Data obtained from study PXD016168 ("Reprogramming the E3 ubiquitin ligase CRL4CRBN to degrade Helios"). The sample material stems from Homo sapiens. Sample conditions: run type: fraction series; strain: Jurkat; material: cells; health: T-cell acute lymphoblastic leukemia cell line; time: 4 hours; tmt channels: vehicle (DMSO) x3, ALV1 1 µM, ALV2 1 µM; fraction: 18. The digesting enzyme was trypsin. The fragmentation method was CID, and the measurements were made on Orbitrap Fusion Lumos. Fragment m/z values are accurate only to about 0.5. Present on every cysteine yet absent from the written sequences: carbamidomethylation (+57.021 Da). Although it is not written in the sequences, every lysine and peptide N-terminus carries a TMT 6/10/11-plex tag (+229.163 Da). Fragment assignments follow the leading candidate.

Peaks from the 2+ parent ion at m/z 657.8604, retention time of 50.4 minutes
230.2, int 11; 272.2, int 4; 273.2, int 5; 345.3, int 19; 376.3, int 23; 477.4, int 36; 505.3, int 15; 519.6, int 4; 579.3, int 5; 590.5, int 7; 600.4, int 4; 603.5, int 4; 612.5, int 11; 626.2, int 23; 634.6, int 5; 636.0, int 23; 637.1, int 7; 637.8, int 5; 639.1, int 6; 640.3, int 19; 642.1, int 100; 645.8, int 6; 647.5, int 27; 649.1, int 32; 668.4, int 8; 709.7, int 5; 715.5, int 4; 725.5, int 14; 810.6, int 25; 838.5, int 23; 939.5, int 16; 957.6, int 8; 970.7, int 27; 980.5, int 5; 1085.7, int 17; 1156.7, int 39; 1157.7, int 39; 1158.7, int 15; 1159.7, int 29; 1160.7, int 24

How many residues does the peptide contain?
7 amino acid residues.

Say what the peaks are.
477.4: y2
649.1: parent-H2O++
647.5: y4
970.7: y6
810.6: y5
376.3: y1
838.5: b5
640.3: a3
345.3: b1
939.5: b6
505.3: b2
725.5: b4
668.4: b3
590.5: y3

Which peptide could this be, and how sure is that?
DCYGITK (99%)

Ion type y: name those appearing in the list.
y1, y2, y3, y4, y5 and y6.

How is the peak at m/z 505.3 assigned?
m/z 505.3, ion b2, the first 2 residues (DC), charge 1+.

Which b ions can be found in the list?
b1, b2, b3, b4, b5 and b6.

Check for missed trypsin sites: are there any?
None present.